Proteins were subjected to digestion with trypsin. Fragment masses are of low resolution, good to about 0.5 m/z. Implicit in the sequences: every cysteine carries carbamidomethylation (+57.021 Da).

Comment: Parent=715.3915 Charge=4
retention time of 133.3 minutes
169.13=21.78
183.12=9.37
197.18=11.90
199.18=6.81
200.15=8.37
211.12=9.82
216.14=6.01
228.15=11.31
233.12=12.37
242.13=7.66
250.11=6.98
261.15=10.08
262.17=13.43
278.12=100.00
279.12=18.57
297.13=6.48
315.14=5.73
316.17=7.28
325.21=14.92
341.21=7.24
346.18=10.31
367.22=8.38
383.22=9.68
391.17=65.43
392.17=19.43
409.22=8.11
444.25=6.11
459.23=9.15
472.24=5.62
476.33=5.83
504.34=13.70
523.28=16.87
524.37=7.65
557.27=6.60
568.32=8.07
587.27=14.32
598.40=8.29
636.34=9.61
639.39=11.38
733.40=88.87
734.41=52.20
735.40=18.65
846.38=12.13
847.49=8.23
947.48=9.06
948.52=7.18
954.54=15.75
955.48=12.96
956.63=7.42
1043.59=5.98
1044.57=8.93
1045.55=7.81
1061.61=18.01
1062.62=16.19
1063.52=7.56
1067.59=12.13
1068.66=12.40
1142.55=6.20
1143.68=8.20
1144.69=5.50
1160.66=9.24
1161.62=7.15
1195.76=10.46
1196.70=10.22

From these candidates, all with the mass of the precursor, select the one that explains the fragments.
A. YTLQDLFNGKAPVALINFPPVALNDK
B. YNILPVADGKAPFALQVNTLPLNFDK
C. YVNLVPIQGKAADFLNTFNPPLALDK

Answer: B, YNILPVADGKAPFALQVNTLPLNFDK.

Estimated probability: 0.99
Peak assignments:
262.17 → y2+
409.22 → y3+
523.28 → y4+
636.34 → y5+
733.40 → y6+
367.22 → y6++
846.38 → y7+
947.48 → y8+
1061.61 → y9+
1160.66 → y10+
639.39 → y17+++
278.12 → b2+
391.17 → b3+
504.34 → b4+
472.24 → b9++
1143.68 → y10-NH3+
261.15 → b2-NH3+
250.11 → a2+
476.33 → a4+
1044.57 → y19++ or y9-NH3+
524.37 → y4+ M+1
734.41 → y6+ M+1
847.49 → y7+ M+1
1144.69 → y10-NH3+ M+1
1161.62 → y10+ M+1